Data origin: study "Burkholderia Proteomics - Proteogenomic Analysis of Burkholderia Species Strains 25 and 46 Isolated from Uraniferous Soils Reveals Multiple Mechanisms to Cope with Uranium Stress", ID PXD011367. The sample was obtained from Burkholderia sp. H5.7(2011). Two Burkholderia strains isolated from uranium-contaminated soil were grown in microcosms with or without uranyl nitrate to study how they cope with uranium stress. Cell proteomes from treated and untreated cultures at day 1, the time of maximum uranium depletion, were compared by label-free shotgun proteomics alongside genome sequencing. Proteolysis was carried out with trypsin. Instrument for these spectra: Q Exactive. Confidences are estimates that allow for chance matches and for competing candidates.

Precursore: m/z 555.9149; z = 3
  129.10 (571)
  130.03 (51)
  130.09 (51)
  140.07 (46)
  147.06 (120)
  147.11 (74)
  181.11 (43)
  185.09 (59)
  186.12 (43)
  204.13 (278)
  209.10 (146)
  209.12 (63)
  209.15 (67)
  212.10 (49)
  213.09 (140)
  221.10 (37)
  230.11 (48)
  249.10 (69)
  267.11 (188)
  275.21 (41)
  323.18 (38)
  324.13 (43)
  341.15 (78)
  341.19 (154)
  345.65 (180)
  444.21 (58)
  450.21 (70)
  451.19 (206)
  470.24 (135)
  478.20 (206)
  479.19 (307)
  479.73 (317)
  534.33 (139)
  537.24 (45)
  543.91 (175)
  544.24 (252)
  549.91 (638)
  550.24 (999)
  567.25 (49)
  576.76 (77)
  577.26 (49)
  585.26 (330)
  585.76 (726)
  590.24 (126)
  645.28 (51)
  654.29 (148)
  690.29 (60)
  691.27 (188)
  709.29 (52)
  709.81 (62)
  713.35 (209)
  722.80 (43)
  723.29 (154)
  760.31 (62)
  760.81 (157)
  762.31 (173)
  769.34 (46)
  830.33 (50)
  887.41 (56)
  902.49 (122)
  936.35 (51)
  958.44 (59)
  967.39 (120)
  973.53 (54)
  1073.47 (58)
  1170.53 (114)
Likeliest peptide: QTEHPDAC(pam)KDEHGK
Confidence: probable
Modifications: propionamide on C8
Molecular formula: C67H104N22O26S
Intensity explained: 79%
Neutral mass: 1664.723 Da
Fragment assignments: [(129.10, "y1-H2O"), (130.09, "y1-NH3"), (147.11, "y1"), (186.12, "y2-H2O"), (204.13, "y2"), (212.10, "b2-H2O"), (213.09, "b2-NH3"), (230.11, "b2"), (249.10, "internal-EH-H2O"), (267.11, "internal-EH"), (323.18, "y3-H2O"), (324.13, "internal-EHG"), (341.15, "b3-H2O"), (341.19, "y3"), (345.65, "b6-H2O^2"), (444.21, "y7^2"), (470.24, "y4"), (478.20, "b4-H2O"), (479.19, "b4-NH3"), (479.73, "y8^2"), (537.24, "y9^2"), (549.91, "prec-H2O^3"), (550.24, "prec-NH3^3"), (567.25, "y5-H2O"), (576.76, "y10-H2O^2"), (577.26, "y10-NH3^2"), (585.26, "y5"), (585.76, "y10^2"), (590.24, "b10-NH3^2"), (645.28, "y11-H2O^2"), (654.29, "y11^2"), (690.29, "b6-H2O"), (691.27, "b6-NH3"), (709.81, "y12-H2O^2"), (713.35, "y6"), (722.80, "b12-H2O^2"), (723.29, "b12-NH3^2"), (760.31, "b13^2"), (762.31, "b7-NH3"), (769.34, "y13^2"), (887.41, "y7"), (936.35, "b8-NH3"), (958.44, "y8"), (1073.47, "y9"), (1170.53, "y10")]